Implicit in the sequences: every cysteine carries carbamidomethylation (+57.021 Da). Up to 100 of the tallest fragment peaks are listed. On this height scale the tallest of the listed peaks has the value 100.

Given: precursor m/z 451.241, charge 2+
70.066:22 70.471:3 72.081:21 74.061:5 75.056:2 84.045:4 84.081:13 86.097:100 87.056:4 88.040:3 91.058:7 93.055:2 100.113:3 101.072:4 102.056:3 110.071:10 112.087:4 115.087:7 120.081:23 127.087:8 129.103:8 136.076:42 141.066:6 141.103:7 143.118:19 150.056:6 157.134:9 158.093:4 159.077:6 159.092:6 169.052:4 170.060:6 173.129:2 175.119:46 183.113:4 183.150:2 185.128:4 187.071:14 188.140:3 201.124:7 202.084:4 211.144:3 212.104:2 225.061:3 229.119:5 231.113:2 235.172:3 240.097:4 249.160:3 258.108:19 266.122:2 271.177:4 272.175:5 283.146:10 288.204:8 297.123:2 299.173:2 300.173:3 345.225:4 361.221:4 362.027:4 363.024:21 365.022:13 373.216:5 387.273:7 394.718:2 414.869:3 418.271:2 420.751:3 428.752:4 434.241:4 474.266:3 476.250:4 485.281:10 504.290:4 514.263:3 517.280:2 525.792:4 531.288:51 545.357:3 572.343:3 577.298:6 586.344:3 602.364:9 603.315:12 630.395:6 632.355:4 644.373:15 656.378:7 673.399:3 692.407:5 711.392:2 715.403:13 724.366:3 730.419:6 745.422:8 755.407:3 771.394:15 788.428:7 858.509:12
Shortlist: {"ADALGEGLR": 0.99}
Modified residues: none | Chemical formula: C37H64N12O14 | Monoisotopic mass: 900.4665 Da | Explained intensity: 37% | Bonds covered: 7 of 8 | Precursor neutral mass: 900.467 Da | Residues whose order the peaks leave open: A1-D2
Matched peaks: 84.045 immonium E-H2O; 86.097 immonium L/I; 88.040 immonium D; 102.056 immonium E; 112.087 immonium R-NH3; 158.093 y1-NH3; 159.077 a2; 175.119 y1; 187.071 b2; 240.097 b3-H2O; 258.108 b3; 271.177 y2-NH3; 288.204 y2; 345.225 y3; 474.266 y4; 514.263 y5-NH3; 531.288 y5; 644.373 y6; 715.403 y7

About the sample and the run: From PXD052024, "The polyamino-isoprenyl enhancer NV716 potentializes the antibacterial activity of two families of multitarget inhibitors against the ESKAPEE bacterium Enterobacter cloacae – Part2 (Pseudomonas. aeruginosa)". Organism of origin: Pseudomonas aeruginosa BWHPSA046. Conditions of this sample: strain: PAO1; material: total cell lysate; extract: streptavidin enrichment of desthiobiotin-clicked proteins. Proteins were digested with trypsin. MS instrument: Q Exactive Plus. Fragments with a clear isotope pattern were recalculated as singly charged ions.